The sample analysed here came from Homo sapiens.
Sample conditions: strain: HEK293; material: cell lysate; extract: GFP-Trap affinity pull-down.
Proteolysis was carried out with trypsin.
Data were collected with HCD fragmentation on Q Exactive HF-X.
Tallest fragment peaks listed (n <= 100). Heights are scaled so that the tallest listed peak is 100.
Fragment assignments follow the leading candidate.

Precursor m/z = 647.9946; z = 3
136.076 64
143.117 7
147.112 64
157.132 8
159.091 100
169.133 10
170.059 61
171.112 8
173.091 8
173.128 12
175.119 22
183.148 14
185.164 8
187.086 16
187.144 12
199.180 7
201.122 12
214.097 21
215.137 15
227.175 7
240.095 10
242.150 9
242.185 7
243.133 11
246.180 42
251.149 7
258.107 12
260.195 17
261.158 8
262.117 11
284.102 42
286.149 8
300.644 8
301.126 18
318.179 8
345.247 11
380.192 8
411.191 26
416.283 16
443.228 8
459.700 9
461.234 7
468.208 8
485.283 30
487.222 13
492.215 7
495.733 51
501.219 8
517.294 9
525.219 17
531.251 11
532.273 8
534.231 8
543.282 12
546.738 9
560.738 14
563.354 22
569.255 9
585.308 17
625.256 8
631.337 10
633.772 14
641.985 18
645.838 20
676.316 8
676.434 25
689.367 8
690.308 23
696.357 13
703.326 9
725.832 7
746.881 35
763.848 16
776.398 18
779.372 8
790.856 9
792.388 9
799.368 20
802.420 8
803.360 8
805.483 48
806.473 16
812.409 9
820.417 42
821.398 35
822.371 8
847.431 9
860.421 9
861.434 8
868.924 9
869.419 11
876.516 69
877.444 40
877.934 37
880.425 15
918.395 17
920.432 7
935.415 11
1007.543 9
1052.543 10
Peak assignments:
ion	m/z
y(1)	147.112
y(2)	246.180
y(3)	345.247
y(3)++	173.128
y(4)	416.283
y(5)	563.354
y(6)	676.434
y(7)	805.483
y(8)	876.516
y(9)	1007.543
b(2)	286.149
b(4)	543.282
b(6)++	411.191
b(7)	935.415
b(7)++	468.208
b(9)++	569.255
b(10)++	633.772
b(11)++	690.308
b(12)++	763.848
b(13)++	799.368
b(6)-H2O	803.360
b(7)-NH3	918.395
b(7)-NH3++	459.700
b(8)-NH3++	525.219
b(9)-NH3++	560.738
b(10)-NH3++	625.256
b(13)-NH3++	790.856
prec-H2O+++	641.985
FAV internal	318.179
AELF internal	461.234
Y immonium	136.076
Hits:
* EREKYDNMAELFAVVK (prob. 99%)
Modified residues: none; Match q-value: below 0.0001; Source protein: Vacuolar protein sorting-associated protein 28 homolog (VPS28, Q9UK41); Residues: 32-47; Species: Homo sapiens; Order taken from the database: E1-R2, E3-K4, Y5-D6